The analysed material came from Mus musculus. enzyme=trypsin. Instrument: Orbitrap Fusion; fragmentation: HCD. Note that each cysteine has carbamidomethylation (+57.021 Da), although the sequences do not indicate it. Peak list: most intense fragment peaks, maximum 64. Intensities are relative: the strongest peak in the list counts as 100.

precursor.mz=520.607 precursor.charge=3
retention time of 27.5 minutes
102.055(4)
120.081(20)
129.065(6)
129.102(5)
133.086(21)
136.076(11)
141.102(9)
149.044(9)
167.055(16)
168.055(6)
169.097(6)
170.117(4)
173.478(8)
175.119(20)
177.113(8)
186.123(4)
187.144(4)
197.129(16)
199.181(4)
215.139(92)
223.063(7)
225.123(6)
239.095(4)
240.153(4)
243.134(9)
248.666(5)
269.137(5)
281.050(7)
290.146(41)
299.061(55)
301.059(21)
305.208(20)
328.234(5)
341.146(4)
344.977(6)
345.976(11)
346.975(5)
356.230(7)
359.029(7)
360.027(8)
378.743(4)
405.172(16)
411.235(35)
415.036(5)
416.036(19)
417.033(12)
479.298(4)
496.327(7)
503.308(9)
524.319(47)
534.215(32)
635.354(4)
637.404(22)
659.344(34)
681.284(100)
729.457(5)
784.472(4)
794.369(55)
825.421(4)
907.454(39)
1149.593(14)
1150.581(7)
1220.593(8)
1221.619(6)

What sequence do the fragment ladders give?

The precursor m/z of 520.607 at charge 3+ translates to a neutral mass of 1558.799 Da.

y ladder, starting at 19.018 for water plus a proton, read from the C-terminus:
y1 175.119: +156.101 = R
y2 290.146: +115.027 = D
y3 405.172: +115.026 = D
y4 534.215: +129.043 = E
y5 681.284: +147.069 = F
y6 794.369: +113.085 = L/I
y7 907.454: +113.085 = L/I
y? 1149.593: +242.139 = a mass that would fit E + L/I, or K + N
How far from the last y ion to MH+? 410.21 = a gap that this step does not resolve

From these steps alone: [410.21][242.139]LLFEDDR. Any L could be I.

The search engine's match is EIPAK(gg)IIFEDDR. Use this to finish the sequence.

EIPA accounts for the 410.21 gap (calc. 410.217).
K(gg) accounts for the 242.139 gap (calc. 242.138).
Calculated mass 1558.799 Da; observed 1558.799 Da.

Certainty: 99%
What each peak is:
m/z 681.284: y5
m/z 215.139: a2
m/z 794.369: y6
m/z 524.319: internal IPAK(gg)
m/z 290.146: y2
m/z 907.454: y7
m/z 411.235: internal PAK(gg)
m/z 659.344: y10^2
m/z 534.215: y4
m/z 637.404: internal PAK(gg)II
m/z 175.119: y1
m/z 120.081: imm. F
m/z 405.172: y3
m/z 1149.593: y8
m/z 243.134: b2
m/z 141.102: internal PA-28
m/z 356.230: internal K(gg)I
m/z 169.097: internal PA
m/z 225.123: b2-18
m/z 328.234: internal K(gg)I-28
m/z 341.146: y5^2
m/z 102.055: a1
m/z 784.472: internal PAK(gg)IIF
m/z 635.354: b5-18